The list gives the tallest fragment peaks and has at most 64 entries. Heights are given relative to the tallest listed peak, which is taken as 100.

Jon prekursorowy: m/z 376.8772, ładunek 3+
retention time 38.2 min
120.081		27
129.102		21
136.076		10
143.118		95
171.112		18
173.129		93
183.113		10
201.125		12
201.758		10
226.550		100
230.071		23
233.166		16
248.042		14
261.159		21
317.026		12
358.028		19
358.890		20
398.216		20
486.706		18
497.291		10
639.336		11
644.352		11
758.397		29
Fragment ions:
* 261.159 = y(2)
* 398.216 = y(3)
* 497.291 = y(4)
* 644.352 = y(5)
* 758.397 = y(6)
* 171.112 = b(2)
* 129.102 = y(1)-H2O
* 143.118 = a(2)
* 120.081 = Imm-F
Candidates, best first:
1. GISINFVHNK (tentative, 50%)
2. GLSINFVHNK (tentative, 50%)
Leucine and isoleucine cannot be told apart here.
Observed mass: 1127.610 Da

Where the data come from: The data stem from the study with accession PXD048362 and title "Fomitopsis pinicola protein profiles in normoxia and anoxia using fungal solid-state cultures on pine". Origin (species): Fomitopsis pinicola. Digest: trypsin. What were the spectra measured on? Orbitrap Exploris 480.